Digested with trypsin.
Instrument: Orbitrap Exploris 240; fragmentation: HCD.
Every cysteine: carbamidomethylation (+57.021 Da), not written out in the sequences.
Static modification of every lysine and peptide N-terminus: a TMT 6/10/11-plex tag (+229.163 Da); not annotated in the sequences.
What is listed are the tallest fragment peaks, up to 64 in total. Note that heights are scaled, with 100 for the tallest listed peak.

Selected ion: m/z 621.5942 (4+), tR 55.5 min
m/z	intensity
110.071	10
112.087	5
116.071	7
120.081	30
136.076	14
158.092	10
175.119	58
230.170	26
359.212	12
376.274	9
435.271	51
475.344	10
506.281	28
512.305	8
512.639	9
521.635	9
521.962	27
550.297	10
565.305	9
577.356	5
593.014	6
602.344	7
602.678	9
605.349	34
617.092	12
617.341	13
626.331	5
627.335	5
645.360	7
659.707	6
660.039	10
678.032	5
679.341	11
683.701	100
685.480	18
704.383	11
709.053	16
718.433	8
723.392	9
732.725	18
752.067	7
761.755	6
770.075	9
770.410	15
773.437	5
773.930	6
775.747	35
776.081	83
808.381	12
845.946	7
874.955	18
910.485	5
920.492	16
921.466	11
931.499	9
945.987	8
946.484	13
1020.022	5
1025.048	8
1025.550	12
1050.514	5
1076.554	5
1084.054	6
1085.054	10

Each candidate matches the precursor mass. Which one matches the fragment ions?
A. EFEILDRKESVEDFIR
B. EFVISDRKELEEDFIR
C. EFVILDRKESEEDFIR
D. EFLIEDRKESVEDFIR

Answer B: EFVISDRKELEEDFIR.

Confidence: 99%
Identified fragments: 112.087 = imm R-NH3 | 120.081 = imm F | 158.092 = y1-NH3 | 175.119 = y1 | 230.170 = intact tag | 359.212 = b1 | 435.271 = y3 | 506.281 = b2 | 521.635 = b9³⁺ | 521.962 = y10³⁺ | 550.297 = y4 | 577.356 = a3 | 602.344 = b11³⁺ | 602.678 = b11³⁺ M+1 | 605.349 = b3 | 617.092 = p-H2O⁴⁺ | 617.341 = p-NH3⁴⁺ | 645.360 = b12³⁺ | 679.341 = y5 | 683.701 = b13³⁺ | 704.383 = y9²⁺ | 709.053 = y15³⁺ | 718.433 = b4 | 732.725 = b14³⁺ | 773.437 = b9-NH3²⁺ | 773.930 = y10-NH3²⁺ | 808.381 = y6 | 874.955 = y12-NH3²⁺ | 920.492 = b6 | 921.466 = y7 | 931.499 = y13-NH3²⁺ | 1025.048 = b13²⁺ | 1025.550 = b13²⁺ M+1 | 1050.514 = y8